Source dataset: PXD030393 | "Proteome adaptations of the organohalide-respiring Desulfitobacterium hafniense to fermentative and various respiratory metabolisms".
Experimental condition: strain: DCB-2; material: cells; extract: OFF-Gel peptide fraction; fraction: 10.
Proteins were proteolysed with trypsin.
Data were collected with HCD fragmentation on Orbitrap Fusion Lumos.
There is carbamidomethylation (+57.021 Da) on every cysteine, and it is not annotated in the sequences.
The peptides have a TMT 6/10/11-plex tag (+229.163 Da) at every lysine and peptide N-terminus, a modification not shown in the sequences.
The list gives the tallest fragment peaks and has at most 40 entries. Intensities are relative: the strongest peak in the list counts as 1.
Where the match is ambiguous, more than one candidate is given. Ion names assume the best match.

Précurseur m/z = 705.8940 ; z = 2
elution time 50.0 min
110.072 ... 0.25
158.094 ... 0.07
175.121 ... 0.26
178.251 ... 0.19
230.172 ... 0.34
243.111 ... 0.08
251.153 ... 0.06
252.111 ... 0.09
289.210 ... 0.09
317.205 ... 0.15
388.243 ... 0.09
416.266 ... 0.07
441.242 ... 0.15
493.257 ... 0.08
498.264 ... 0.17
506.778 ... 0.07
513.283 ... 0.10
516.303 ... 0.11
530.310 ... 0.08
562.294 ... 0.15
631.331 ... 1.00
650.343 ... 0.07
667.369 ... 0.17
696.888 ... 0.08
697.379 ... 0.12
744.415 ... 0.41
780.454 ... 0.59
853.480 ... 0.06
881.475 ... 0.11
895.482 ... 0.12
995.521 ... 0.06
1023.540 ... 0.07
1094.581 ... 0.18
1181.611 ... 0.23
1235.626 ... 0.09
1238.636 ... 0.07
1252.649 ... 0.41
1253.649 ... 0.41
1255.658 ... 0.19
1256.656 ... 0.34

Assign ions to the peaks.
175.121 (y1); 416.266 (y3); 530.310 (y4); 667.369 (y5); 780.454 (y6); 895.482 (y7); 1023.540 (y8); 1094.581 (y9); 317.205 (b1); 388.243 (b2); 516.303 (b3); 631.331 (b4); 744.415 (b5); 881.475 (b6); 441.242 (b6^2); 995.521 (b7); 498.264 (b7^2); 562.294 (b8^2); 158.094 (y1-NH3); 513.283 (y4-NH3); 650.343 (y5-NH3); 289.210 (a1); 853.480 (a6); 696.888 (parent-H2O^2); 697.379 (parent-NH3^2); 243.111 (int. NQ); 251.153 (int. IH); 252.111 (int. HN); 493.257 (int. IHNQ); 110.072 (immonium H); 230.172 (cleaved tag)

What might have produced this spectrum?
SAQDIHNQIR (0.99)

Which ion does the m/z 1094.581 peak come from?
You are looking at y9 at m/z 1094.581, which corresponds to the last 9 residues (AQDIHNQIR), charge 1+.